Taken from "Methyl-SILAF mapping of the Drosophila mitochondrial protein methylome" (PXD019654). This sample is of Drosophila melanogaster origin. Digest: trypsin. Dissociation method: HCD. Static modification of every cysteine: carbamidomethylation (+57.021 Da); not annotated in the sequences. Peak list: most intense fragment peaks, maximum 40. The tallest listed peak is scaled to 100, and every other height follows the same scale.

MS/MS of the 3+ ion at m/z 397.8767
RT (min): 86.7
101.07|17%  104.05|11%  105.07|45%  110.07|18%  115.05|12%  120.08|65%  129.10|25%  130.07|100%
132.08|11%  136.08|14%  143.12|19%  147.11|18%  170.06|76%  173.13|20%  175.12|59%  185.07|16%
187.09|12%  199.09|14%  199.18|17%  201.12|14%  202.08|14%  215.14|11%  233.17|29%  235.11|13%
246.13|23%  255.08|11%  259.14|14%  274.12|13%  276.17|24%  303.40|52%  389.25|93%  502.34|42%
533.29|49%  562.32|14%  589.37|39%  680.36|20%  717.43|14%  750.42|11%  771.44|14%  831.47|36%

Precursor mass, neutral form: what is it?
Evaluating 3 × (m/z − 1.00728) gives 1190.608 Da.

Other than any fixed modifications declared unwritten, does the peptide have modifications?
No, none to report.

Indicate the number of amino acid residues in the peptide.
10 residues in total.

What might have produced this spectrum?
SWSNQSILTR
Confidence: 98%

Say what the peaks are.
[(175.12, "y(1)"), (276.17, "y(2)"), (389.25, "y(3)"), (502.34, "y(4)"), (589.37, "y(5)"), (717.43, "y(6)"), (831.47, "y(7)"), (274.12, "b(2)"), (259.14, "y(2)-NH3"), (246.13, "a(2)"), (101.07, "immonium Q")]

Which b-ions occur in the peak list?
b2.

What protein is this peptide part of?
Probable methylmalonate-semialdehyde/malonate-semialdehyde dehydrogenase [acylating], mitochondrial (CG17896, Q7KW39), residues 78 to 87 (not unique: other genes encoding it, 1).

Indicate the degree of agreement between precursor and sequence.
The error is +3.3 ppm, given a calculated m/z of 397.8754.